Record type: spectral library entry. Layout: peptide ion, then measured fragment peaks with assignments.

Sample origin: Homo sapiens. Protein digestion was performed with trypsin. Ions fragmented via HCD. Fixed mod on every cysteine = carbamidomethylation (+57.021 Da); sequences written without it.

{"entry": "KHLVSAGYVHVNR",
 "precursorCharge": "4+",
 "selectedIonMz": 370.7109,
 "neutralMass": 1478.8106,
 "msms": {"136.076": [100, "immonium Y"],"355.070": 100,"110.072": [89, "immonium H"],"525.291": [83, "y4"],"249.135": [67, "b2-NH3"],"285.010": 65,"129.103": 58,"388.230": [51, "y3"],"175.120": [46, "y1"],"422.726": [46, "y7++"],"131.082": [45, "int SA-CO"],"263.149": [40, "y4++"],"624.360": [40, "y5"],"312.683": [39, "y5++"],"217.151": 35,"362.220": [34, "b3-NH3"],"231.125": 33,"480.269": 29,"301.130": 28,"193.097": [26, "int GY-CO"],"379.245": [26, "b3"],"266.162": [26, "b2"],"274.189": 26,"458.245": [25, "y8++"],"237.133": [24, "int VH"],"501.757": [24, "y9++"],"225.663": 20,"752.313": 20,"289.163": [19, "y2"],"120.081": 17,"159.077": [16, "int SA"],"361.236": [15, "b3-H2O"],"844.445": [15, "y7"],"497.249": 14,"251.151": [14, "int HL"],"216.098": [14, "int SAG"],"221.093": [13, "int GY"],"666.267": 13,"351.169": 12,"440.707": 12,"279.145": 12,"195.089": 12,"432.191": 11,"119.050": 10,"147.113": 7,"166.062": 7,"379.162": [7, "int SAGY"],"199.182": 7,"240.136": 6,"248.160": 6,"787.421": [6, "y6"],"378.215": 6,"394.215": [6, "y6++"],"430.678": 6,"402.175": 6,"209.141": [5, "int VH-CO"],"432.699": 5,"158.093": [5, "y1-NH3"],"292.131": [5, "int AGY"],"185.164": 5,"138.066": 5,"627.339": 5,"112.088": [5, "immonium R-NH3"],"457.215": 5}}
ID confidence: secure

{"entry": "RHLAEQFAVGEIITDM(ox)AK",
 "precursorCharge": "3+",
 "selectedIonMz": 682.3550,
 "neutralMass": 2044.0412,
 "msms": {"368.198": [100, "b6++"],"441.732": [90, "b7++"],"993.492": [90, "y9"],"477.252": [89, "b8++"],"310.176": 89,"372.191": 86,"953.495": [85, "b8"],"735.390": [80, "b6"],"694.342": [78, "y6"],"581.259": [71, "y5"],"427.734": 54,"259.108": 53,"120.081": [50, "immonium F"],"929.493": [50, "y9-CH4SO"],"882.456": [36, "b7"],"619.819": [35, "b11++"],"630.345": [34, "y6-CH4SO"],"607.333": [32, "b5"],"1238.631": [30, "b11"],"1092.561": [28, "y10"],"807.431": [27, "y7"],"517.260": [25, "y5-CH4SO"],"925.497": [25, "a8"],"231.113": 25,"743.425": [24, "y7-CH4SO"],"129.102": [23, "y1-H2O"],"147.113": [22, "y1"],"1052.569": [22, "b9"],"555.297": [21, "b10++"],"365.186": [21, "y3"],"936.459": [21, "y8"],"463.253": 19,"480.211": [19, "y4"],"292.165": 19,"344.197": 18,"136.075": 18,"526.787": [17, "b9++"],"637.335": 16,"1028.558": [16, "y10-CH4SO"],"478.287": [15, "b4"],"407.252": [14, "b3"],"301.187": [14, "y3-CH4SO"],"354.200": 14,"1109.580": [13, "b10"],"423.259": 12,"872.472": [12, "y8-CH4SO"],"854.463": [11, "a7"],"663.347": 11,"416.214": [11, "y4-CH4SO"],"312.682": 11,"187.072": [10, "int GE"],"1053.553": 8,"304.169": [7, "b5++"],"419.221": 6,"147.047": 6,"1163.589": [6, "y11"],"1024.566": [6, "a9"],"286.140": [5, "int VGE"],"218.149": [5, "y2"],"130.086": [5, "y1-NH3"],"870.463": 4,"477.190": 4,"1360.681": 4,"199.181": 4}}
ID confidence: secure

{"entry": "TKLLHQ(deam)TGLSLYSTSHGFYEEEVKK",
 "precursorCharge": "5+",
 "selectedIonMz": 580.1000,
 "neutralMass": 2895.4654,
 "msms": {"136.076": [100, "immonium Y"],"770.868": [73, "y13++"],"852.400": [58, "y14++"],"129.103": [55, "y1-H2O"],"540.809": [29, "b10++"],"173.129": [27, "int LS-CO"],"531.803": [22, "b10-H2O++"],"275.208": [18, "y2"],"1128.560": [16, "y9"],"632.363": [16, "y5"],"727.354": [16, "y12++"],"110.072": [15, "immonium H"],"676.828": [14, "y11++"],"633.311": [13, "y10++"],"597.351": [12, "b11++"],"568.936": [12, "y14+++ 13C"],"503.321": [12, "y4"],"650.371": 10,"374.277": [10, "y3"],"147.113": [9, "y1"],"762.365": [9, "y13-NH3++"],"568.601": [9, "y14+++"],"761.407": [9, "y6"],"497.293": [9, "b9++"],"483.294": 9,"843.898": [9, "y14-H2O++ 13C"],"924.470": [9, "y7"],"952.964": [9, "y16++ 13C"],"909.446": [8, "y15++ 13C"],"1062.599": [8, "b10-H2O"],"588.347": [8, "b11-H2O++"],"780.331": 8,"1080.620": 8,"230.150": [8, "b2"],"540.315": 7,"761.863": [7, "y13-H2O++"],"851.470": 7,"833.459": 7,"201.124": [7, "int LS"],"593.378": [6, "b5"],"832.466": 6,"531.310": 6,"651.359": 6,"908.947": [6, "y15++"],"952.461": [6, "y16++"],"307.679": [6, "y5-H2O++"],"249.160": 6,"744.346": 6,"764.436": 6,"1266.552": 6,"1429.596": 6,"119.050": 6,"843.395": [5, "y14-H2O++"],"130.087": [5, "y1-NH3"],"576.698": [5, "parent-NH3^5"],"223.108": 5,"850.483": 5,"514.248": [5, "y13+++"],"576.241": 5,"574.344": 5,"228.171": [5, "int VK"],"364.236": [5, "int LLH"],"1071.535": [5, "y8"],"718.347": [4, "y12-H2O++"]}}
ID confidence: secure